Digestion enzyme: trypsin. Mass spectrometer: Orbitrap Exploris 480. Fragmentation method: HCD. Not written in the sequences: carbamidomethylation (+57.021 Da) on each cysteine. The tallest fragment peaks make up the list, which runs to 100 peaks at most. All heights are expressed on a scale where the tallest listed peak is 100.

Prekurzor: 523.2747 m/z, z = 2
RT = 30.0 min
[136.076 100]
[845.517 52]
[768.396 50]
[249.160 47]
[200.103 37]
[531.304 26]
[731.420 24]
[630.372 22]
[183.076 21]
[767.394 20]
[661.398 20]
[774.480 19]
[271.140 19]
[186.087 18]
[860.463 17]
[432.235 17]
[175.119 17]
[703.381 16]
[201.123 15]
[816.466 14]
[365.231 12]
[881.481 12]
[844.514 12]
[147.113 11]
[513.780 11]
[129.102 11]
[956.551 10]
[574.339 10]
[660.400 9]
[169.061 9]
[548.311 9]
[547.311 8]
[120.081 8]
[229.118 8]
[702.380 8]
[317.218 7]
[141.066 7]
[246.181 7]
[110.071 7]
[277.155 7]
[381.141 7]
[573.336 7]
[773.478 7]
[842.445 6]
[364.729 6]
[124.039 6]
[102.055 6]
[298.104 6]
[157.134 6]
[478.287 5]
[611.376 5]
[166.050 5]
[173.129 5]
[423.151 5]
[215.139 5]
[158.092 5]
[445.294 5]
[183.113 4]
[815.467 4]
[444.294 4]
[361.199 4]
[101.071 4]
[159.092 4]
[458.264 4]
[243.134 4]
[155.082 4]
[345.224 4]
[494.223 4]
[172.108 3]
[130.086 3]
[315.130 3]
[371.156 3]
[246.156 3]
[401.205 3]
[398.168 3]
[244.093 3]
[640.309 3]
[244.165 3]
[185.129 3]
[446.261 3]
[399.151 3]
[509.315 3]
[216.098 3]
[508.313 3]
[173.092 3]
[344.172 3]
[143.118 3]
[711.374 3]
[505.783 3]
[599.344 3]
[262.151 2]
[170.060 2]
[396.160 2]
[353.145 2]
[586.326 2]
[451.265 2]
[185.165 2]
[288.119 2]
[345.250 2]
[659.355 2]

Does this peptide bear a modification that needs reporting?
Nope.

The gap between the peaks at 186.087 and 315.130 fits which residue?
Measured gap 129.043 versus residue mass 129.043: a match to glutamate (E).

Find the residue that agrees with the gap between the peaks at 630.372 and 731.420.
A gap of 101.048 fits threonine (T), residue mass 101.048.

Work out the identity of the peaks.
175.119 -> y1+ +R | 361.199 -> y2+ +W | 432.235 -> y3+ +A | 531.304 -> y4+ +V | 630.372 -> y5+ +V | 731.420 -> y6+ +T | 860.463 -> y7+ +E | 186.087 -> b2+ +AN | 315.130 -> b3+ +E | 344.172 -> y2-NH3+ | 842.445 -> y7-H2O+ | 169.061 -> b2-NH3+ | 298.104 -> b3-NH3+ | 398.168 -> b4-H2O+ | 399.151 -> b4-NH3+ | 158.092 -> a2+ | 102.055 -> E immonium | 159.092 -> W immonium

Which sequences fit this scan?
ANETVVAWR, probability 99%

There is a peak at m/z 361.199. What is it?
You are looking at y2+ at m/z 361.199, which corresponds to the last 2 residues (WR), charge 1+.

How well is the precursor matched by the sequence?
The computed m/z is 523.2749; the error is therefore -0.4 ppm.